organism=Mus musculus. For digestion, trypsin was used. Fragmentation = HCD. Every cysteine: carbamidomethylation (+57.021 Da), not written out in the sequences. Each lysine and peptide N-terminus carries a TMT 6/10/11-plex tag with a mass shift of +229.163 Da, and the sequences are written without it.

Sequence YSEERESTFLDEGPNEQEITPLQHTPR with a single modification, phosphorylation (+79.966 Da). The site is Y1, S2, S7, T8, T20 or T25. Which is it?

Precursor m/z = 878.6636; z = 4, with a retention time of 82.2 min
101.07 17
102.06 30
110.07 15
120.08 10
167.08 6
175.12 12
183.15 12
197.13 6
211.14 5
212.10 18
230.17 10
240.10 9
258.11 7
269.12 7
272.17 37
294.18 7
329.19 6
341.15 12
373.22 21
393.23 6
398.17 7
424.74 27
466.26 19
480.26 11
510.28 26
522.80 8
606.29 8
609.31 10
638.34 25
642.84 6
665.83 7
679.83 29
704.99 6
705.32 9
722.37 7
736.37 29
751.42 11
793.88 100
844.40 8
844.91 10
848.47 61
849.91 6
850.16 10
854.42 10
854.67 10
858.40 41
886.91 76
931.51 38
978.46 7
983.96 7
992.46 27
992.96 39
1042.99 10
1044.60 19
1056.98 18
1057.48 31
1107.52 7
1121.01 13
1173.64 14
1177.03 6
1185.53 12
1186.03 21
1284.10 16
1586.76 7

Assigned site T20: YSEERESTFLDEGPNEQEIT(+79.97)PLQHTPR. y7 2+ at 424.74, y4 at 510.28 and y7 at 848.47: consistent with T20, not with T25. What is seen for b11 2+ at 793.88, b12 2+ at 858.40 and b13 2+ at 886.91 fits T20 and does not fit T8. The site that agrees with b11 2+ at 793.88, b12 2+ at 858.40 and b13 2+ at 886.91 is T20 and not S7.

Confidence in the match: very high, 99%
Explained peaks: 101.07 -> immonium Q, 102.06 -> immonium E, 110.07 -> immonium H, 120.08 -> immonium F, 175.12 -> y1, 183.15 -> int(PL-CO), 211.14 -> int(PL), 212.10 -> int(PN), 230.17 -> cleaved tag, 240.10 -> int(EQ-H2O), 258.11 -> int(EQ), 269.12 -> int(GPN), 272.17 -> y2, 341.15 -> int(PNE), 373.22 -> y3, 393.23 -> b1, 398.17 -> int(EGPN), 424.74 -> y7 2+, 466.26 -> y8-H3PO4 2+, 480.26 -> int(LQHT), 510.28 -> y4, 522.80 -> y9-H3PO4 2+, 606.29 -> b8 2+, 609.31 -> b3, 638.34 -> y5, 679.83 -> b9 2+, 736.37 -> b10 2+, 751.42 -> y6, 793.88 -> b11 2+, 848.47 -> y7, 858.40 -> b12 2+, 886.91 -> b13 2+, 931.51 -> y8-H3PO4, 983.96 -> b15-NH3 2+, 992.46 -> b15 2+, 992.96 -> b15 2+ isotope, 1044.60 -> y9-H3PO4, 1056.98 -> b16 2+, 1057.48 -> b16 2+ isotope, 1121.01 -> b17 2+, 1173.64 -> y10-H3PO4, 1177.03 -> b18-NH3 2+, 1185.53 -> b18 2+, 1186.03 -> b18 2+ isotope, 1586.76 -> b11